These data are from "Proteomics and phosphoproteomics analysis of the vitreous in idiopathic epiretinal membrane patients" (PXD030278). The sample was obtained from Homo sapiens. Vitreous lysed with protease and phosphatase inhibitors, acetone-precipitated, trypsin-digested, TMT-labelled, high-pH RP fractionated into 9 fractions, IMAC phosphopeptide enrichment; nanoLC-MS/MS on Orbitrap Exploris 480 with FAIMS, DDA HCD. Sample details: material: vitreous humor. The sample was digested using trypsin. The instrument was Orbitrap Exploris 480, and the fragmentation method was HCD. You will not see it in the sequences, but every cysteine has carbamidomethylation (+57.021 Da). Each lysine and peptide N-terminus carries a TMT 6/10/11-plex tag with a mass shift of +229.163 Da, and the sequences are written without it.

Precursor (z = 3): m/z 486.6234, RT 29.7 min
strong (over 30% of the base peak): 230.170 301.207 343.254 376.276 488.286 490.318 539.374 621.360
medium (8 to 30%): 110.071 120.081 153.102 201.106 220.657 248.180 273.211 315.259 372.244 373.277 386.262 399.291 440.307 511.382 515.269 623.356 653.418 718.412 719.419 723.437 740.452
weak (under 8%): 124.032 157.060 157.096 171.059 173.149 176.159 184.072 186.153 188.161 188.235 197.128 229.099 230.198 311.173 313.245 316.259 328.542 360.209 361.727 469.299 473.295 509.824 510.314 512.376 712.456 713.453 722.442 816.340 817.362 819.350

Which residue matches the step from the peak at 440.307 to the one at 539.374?
The step is 99.067; valine (V) has residue mass 99.068 and matches it.

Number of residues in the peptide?
The peptide has 9 residues.

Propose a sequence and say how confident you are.
LPVNSPMNK
Estimated confidence: 99%

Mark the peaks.
230.170 [intact tag]; 311.173 [internal PVN]; 315.259 [a1]; 343.254 [b1]; 376.276 [y1]; 440.307 [b2]; 473.295 [y2-NH3]; 490.318 [y2]; 511.382 [a3]; 539.374 [b3]; 621.360 [y3]; 653.418 [b4]; 712.456 [a5]; 718.412 [y4]; 722.442 [b5-H2O]; 740.452 [b5]

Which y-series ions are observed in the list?
y1, y2, y3 and y4.

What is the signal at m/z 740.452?
The peak at m/z 740.452 belongs to b5, i.e. the first 5 residues (LPVNS), charge 1+.